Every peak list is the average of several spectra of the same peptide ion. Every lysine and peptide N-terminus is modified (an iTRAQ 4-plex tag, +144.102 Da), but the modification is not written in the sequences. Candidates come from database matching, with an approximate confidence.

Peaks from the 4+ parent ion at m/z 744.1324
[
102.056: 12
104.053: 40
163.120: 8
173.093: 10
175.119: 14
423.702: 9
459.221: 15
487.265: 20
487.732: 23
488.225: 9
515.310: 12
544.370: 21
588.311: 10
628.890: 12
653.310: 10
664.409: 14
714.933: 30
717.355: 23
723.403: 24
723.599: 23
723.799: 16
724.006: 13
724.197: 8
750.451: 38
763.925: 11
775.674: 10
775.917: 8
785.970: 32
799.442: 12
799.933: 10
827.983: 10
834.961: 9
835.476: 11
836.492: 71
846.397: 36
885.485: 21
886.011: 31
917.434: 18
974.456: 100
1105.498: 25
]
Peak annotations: y1+ (175.119), y3+ (544.370), y11++ (763.925), y12++ (799.442), y13++ (834.961), y14++ (885.485), b3+ (487.265), b4+ (588.311), b5+ (717.355), b6+ (846.397), b7+ (917.434), b8+ (974.456), b9+ (1105.498), y9-H3PO4++ (628.890), y10-H3PO4++ (664.409), y11-H3PO4++ (714.933), y12-H3PO4++ (750.451), y13-H3PO4++ (785.970), y14-H3PO4++ (836.492), int(TA) (173.093), E immonium (102.056), M immonium (104.053), y12++ M+1 (799.933), y13++ M+1 (835.476)
Interpretation: QVDTEEAGMVTAATASNVKAS(+79.97)PKR
ID confidence: 0.70
Alternatives: QVDTEEAGMVTAATAS(+79.97)NVKASPKR 0.25
These differ only in where the modification sits.
Protein match: PC4 and SFRS1-interacting protein (Psip1, Q99JF8)

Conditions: The sample derives from Mus musculus. Ion dissociation was performed by HCD.